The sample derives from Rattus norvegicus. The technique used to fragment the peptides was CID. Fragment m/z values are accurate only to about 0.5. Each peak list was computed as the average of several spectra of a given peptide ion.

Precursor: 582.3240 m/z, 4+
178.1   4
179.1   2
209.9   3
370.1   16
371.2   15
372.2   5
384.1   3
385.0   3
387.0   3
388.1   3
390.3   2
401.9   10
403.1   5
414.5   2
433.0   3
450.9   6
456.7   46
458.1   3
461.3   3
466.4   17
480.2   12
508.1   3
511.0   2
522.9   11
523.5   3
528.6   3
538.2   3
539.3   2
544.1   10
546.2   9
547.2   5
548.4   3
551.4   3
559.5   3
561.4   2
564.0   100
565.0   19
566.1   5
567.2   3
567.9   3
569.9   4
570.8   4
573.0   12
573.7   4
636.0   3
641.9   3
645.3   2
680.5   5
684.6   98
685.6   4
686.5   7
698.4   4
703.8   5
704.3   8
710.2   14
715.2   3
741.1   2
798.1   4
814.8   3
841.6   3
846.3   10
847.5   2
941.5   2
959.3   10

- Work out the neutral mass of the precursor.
  The calculation (m/z − 1.00728) × 4 returns 2325.267 Da.

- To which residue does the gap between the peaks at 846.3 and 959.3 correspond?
  The gap is 113.0, which matches leucine or isoleucine (L/I), residue mass 113.1.

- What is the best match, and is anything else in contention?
  VVAPFMSNIPLLLYPQDRPR - 99%

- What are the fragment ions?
  y11++ (684.6), y11+++ (456.7), y7++ (466.4), y18+++ (710.2), b9++ (480.2), y8++ (522.9), b8 (846.3), b9 (959.3), a7 or y18-H2O+++ (704.3), y13++ (798.1), y10++ (636.0), y14++ (841.6), y12++ (741.1), b6 (645.3)

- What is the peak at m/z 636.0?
  The m/z 636.0 peak is y10++, meaning the last 10 residues (LLLYPQDRPR), charge 2+.

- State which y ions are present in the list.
  y7, y8, y10, y11, y12, y13, y14 and y18.

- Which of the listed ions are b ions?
  b6, b8 and b9.